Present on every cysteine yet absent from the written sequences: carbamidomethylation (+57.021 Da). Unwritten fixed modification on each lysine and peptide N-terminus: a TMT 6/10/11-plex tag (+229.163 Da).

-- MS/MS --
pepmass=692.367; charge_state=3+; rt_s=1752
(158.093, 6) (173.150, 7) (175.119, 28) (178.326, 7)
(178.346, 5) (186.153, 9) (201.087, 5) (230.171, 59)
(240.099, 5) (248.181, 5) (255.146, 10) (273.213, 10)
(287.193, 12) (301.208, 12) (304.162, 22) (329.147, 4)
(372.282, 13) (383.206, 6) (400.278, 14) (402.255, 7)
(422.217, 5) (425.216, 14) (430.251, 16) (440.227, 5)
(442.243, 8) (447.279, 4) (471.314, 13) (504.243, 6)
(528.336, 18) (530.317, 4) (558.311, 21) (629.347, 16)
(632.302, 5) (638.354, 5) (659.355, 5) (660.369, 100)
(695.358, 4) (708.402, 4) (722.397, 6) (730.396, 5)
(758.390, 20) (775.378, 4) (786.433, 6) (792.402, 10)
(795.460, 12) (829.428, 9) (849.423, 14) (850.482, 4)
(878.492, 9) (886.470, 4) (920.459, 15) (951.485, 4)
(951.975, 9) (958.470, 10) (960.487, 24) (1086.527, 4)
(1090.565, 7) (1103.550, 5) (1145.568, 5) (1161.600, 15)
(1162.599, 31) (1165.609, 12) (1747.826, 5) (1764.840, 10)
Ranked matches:
* AEQAEAEQKQAEER (0.99)
Modified residues: only the fixed ones
Elemental formula: C80[13C]8H145N23[15N]2O32
Calculated mass: 2074.0697 Da
Explained intensity: 38%
Cleavages seen: 12 of 13
Protein's organism: Homo sapiens
Residues whose order the peaks leave open: A11-E12
Labelled peaks: 230.171 -> intact tag; 175.119 -> y1; 304.162 -> y2; 558.311 -> b3; 758.390 -> b5; 430.251 -> b2; 629.347 -> b4; 301.208 -> b1; 958.470 -> b7; 273.213 -> a1; 829.428 -> b6; 402.255 -> a2; 504.243 -> y4; 722.397 -> b9^2; 158.093 -> y1-NH3; 786.433 -> b10^2; 659.355 -> y9^2; 632.302 -> y5; 730.396 -> a5; 886.470 -> b12^2; 530.317 -> a3; 329.147 -> internal EQA; 1086.527 -> b8

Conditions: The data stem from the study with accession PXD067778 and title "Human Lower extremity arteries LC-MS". The sample under study is from Homo sapiens. Recorded for this sample: material: lower extremity artery. The digestion used trypsin. Measured on TripleTOF 5600 (HCD).